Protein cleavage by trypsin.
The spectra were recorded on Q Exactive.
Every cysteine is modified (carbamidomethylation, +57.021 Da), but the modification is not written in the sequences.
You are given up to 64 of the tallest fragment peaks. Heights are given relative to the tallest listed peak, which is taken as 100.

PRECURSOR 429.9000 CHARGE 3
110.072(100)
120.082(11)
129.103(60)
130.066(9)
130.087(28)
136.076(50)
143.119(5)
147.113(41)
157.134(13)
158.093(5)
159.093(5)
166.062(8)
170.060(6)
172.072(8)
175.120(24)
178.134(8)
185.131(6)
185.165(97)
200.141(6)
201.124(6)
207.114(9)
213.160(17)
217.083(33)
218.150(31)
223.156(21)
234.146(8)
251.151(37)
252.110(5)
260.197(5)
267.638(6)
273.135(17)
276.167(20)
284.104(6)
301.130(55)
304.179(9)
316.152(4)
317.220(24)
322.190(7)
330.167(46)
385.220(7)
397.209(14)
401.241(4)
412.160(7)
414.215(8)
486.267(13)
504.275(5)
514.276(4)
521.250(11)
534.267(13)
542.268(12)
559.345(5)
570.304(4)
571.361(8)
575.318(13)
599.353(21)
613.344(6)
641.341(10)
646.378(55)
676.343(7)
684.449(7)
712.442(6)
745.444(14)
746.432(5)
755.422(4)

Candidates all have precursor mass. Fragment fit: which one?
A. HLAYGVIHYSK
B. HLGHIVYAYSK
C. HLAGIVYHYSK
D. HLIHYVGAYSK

Chosen: A (HLAYGVIHYSK). b and y ion matches: 10 for A, 5 for B, 7 for C and 4 for D.

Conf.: near certain
Peak labels: 110.07: immonium H, 129.10: y1-18, 136.08: immonium Y, 147.11: y1, 251.15: b2, 130.09: y1-17, 223.16: a2, 397.21: y3, 534.27: y4, 542.27: b5, 641.34: b6, 304.18: b3-18, 234.15: y2, 414.22: int(IHY), 322.19: b3, 613.34: a6, 267.64: y4^2, 746.43: y6, 514.28: a5